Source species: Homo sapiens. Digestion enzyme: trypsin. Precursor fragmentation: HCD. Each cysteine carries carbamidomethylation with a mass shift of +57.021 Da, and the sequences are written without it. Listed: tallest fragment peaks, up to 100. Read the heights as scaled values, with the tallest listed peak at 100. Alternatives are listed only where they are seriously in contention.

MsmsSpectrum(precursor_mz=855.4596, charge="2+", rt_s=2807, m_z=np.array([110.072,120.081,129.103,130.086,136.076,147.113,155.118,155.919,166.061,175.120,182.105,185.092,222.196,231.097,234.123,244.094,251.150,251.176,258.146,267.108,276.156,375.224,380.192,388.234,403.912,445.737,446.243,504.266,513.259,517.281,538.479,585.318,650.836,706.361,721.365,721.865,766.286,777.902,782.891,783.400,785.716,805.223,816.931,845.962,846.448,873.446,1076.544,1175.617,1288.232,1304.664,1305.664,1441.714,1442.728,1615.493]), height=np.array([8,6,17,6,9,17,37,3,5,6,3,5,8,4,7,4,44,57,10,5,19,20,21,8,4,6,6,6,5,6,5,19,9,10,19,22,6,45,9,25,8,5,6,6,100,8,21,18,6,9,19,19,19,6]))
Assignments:
| m/z | ion |
|---|---|
| 147.113 | y1+ |
| 276.156 | y2+ |
| 375.224 | y3+ |
| 504.266 | y4+ |
| 706.361 | y6+ |
| 1076.544 | y9+ |
| 1175.617 | y10+ |
| 1304.664 | y11+ |
| 1441.714 | y12+ |
| 721.365 | y12++ |
| 777.902 | y13++ |
| 129.103 | y1-H2O+ |
| 130.086 | y1-NH3+ |
| 258.146 | y2-H2O+ |
| 251.176 | b2-H2O+ |
| 388.234 | b3-H2O+ |
| 517.281 | b4-H2O+ |
| 873.446 | b7-H2O+ |
| 846.448 | prec-H2O++ |
| 231.097 | internal TE |
| 251.150 | internal LH |
| 267.108 | internal HE |
| 380.192 | internal LHE |
| 110.072 | immonium H |
| 721.865 | y12++ M+1 |
| 1442.728 | y12+ M+1 |
Sequence: (ac)-LLHEVQELTTEVEK (0.90)
PTMs: acetylation on the N-terminus | Chemical formula: C75H124N18O27 | Cleavages seen: 10 of 13 | From protein: Dynactin subunit 2 (DCTN2, Q13561) | Position in protein: 106-119 | Measured neutral mass: 1708.905 Da